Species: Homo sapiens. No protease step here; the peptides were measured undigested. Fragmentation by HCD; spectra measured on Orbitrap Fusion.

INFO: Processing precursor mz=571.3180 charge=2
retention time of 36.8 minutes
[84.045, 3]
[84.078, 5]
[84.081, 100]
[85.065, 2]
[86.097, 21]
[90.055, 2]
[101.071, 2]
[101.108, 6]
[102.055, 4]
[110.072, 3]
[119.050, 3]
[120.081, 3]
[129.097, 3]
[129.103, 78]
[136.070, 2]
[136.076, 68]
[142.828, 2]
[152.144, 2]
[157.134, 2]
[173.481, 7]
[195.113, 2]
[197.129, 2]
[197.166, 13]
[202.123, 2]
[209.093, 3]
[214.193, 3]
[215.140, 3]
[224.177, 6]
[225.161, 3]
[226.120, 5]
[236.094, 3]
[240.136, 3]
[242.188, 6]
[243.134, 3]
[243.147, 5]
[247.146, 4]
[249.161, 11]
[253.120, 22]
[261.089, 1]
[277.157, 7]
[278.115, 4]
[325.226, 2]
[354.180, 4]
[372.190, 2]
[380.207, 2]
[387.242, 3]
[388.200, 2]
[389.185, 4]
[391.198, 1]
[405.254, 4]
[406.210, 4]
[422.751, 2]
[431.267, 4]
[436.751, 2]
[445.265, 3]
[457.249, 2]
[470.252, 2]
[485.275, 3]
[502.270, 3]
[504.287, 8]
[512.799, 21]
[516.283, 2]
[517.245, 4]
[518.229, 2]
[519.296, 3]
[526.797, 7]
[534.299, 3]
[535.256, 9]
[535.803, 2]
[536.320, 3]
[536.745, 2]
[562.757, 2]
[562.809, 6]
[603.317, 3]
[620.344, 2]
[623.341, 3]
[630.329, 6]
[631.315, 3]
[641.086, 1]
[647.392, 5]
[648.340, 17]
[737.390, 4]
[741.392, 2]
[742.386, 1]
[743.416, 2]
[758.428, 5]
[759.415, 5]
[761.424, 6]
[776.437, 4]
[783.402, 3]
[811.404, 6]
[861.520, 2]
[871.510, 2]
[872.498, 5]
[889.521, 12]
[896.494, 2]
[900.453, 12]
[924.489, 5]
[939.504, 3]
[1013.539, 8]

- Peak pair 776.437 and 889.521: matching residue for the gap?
  Measured gap 113.084 versus residue mass 113.084: a match to leucine or isoleucine (L/I).

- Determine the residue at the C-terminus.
  It is alanine (A).

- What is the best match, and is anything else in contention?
  1. KLYNKELYA - 99%

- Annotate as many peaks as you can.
  84.08 is Imm-K-NH3; 136.08 is Imm-Y; 253.12 is y2; 86.10 is Imm-L/I; 889.52 is b7; 900.45 is y7; 535.26 is internal-YNKE; 1013.54 is y8; 526.80 is b8++; 224.18 is b2-H2O; 242.19 is b2; 101.11 is a1; 562.81 is p-NH3++; 759.42 is b6-NH3; 872.50 is b7-NH3; 647.39 is b5; 758.43 is b6-H2O; 405.25 is b3; 102.06 is Imm-E; 406.21 is internal-YNK; 776.44 is b6; 354.18 is internal-NKE-H2O; 737.39 is y6; 84.05 is Imm-E-H2O; 225.16 is b2-NH3; 534.30 is internal-KELY; 519.30 is b4; 445.27 is b7++; 502.27 is b4-NH3; 214.19 is a2; 623.34 is y5; 387.24 is b3-H2O; 485.28 is internal-NKEL; 871.51 is b7-H2O; 861.52 is a7; 372.19 is internal-NKE; 380.21 is b6-NH3++; 436.75 is b7-NH3++; 90.06 is y1; 391.20 is internal-LYN